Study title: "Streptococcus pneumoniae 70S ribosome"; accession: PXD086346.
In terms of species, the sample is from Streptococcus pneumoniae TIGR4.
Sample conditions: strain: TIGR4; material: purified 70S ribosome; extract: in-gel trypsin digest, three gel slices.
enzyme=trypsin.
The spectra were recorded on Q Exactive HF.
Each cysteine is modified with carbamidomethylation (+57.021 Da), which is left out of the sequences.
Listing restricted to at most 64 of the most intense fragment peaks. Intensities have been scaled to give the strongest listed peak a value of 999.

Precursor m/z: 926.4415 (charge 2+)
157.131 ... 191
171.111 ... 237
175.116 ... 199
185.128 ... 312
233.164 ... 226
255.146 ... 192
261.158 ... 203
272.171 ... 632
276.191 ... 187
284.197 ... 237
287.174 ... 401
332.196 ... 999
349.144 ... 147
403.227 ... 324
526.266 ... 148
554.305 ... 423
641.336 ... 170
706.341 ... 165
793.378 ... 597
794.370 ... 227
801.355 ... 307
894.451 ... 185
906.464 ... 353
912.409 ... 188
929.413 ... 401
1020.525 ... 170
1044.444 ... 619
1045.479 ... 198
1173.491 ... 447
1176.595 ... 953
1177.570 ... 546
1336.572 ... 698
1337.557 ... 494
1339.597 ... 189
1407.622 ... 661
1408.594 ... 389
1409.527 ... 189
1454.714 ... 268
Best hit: LAFLAYEDQCSPANPR (99%)
Mods: only the fixed ones
Chemical formula: C81H122N22O26S
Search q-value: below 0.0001
What each peak is: {"157.131": "a2", "175.116": "y1", "185.128": "b2", "233.164": "FL-CO internal", "255.146": "y2-NH3", "261.158": "FL internal", "272.171": "y2", "332.196": "b3", "554.305": "y5", "641.336": "y6", "801.355": "y7", "912.409": "y8-NH3", "929.413": "y8", "1044.444": "y9", "1173.491": "y10", "1336.572": "y11", "1407.622": "y12"}